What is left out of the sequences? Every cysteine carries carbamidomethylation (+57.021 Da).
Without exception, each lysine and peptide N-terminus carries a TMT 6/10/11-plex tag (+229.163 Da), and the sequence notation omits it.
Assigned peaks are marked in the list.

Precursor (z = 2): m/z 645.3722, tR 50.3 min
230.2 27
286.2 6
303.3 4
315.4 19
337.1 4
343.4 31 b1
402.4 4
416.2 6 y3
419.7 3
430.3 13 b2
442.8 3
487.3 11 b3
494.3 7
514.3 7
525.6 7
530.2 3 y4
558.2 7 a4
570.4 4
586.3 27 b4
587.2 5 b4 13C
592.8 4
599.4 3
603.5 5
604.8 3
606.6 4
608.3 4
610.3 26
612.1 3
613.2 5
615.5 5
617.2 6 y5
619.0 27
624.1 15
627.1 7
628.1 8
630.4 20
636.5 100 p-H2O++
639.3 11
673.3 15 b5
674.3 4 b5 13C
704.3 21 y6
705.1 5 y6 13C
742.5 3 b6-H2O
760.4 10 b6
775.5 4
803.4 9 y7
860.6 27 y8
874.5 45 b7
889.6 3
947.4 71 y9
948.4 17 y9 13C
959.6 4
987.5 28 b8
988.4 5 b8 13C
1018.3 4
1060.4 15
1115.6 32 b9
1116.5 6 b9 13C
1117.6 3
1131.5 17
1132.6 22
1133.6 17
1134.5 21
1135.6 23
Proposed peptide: LSGVSSNIQR (99%)
Precursor mass error: -0.3 ppm
Protein match: Rho GTPase-activating protein 33 (Arhgap33, Q80YF9)
Organism: Mus musculus
Neutral mass: 1288.730 Da
Order not shown by the fragments: none

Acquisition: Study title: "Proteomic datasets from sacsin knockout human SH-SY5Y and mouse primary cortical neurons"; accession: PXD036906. Organism of origin: Mus musculus. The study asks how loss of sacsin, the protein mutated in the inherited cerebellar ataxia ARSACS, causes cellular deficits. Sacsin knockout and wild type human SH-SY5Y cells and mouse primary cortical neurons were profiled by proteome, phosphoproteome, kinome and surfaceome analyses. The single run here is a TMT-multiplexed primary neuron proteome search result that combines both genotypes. Protease for the digest: trypsin. Fragmentation used: CID. Fragment tolerance: 0.5 m/z.